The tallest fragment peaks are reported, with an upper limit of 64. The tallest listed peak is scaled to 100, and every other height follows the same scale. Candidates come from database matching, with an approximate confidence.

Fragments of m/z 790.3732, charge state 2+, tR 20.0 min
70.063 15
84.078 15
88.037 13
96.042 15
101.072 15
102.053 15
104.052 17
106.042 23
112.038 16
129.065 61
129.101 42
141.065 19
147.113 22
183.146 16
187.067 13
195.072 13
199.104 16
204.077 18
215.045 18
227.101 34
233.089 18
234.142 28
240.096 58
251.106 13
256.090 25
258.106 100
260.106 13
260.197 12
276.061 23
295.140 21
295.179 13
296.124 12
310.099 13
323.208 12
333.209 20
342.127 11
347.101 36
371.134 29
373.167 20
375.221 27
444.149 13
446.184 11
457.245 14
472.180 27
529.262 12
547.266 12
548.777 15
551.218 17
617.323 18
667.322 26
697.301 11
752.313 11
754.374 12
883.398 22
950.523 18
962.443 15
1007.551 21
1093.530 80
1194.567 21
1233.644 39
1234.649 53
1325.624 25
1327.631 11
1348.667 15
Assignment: AC(cam)DPEGPLMLYVSK (prob. 0.99)
Modifications: carbamidomethylation on C2
Chemical formula: C69H110N16O22S2
Theoretical neutral mass: 1578.7422 Da
Precursor mass error: -6.6 ppm
Bonds covered: 8 of 13
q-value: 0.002
Observed mass: 1578.732 Da
Annotated peaks: 70.063 is Imm-P, 84.078 is Imm-K-17, 88.037 is Imm-D, 102.053 is Imm-E, 104.052 is Imm-M, 129.101 is y1-18, 147.113 is y1, 204.077 is a2, 234.142 is y2, 333.209 is y3, 347.101 is b3, 444.149 is b4, 617.323 is y11^2, 950.523 is y8, 1007.551 is y9, 1233.644 is y11, 1234.649 is y11 iso1, 1348.667 is y12

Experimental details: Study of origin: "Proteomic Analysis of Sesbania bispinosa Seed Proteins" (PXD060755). Recorded for this sample: organism: Sesbania bispinosa; material: seed; extract: Tris-HCl buffer extract, ammonium sulfate precipitated, SDS-PAGE in-gel tryptic digest. The digest was prepared with trypsin. Mass spectrometer used: 6540 Q-TOF LC/MS.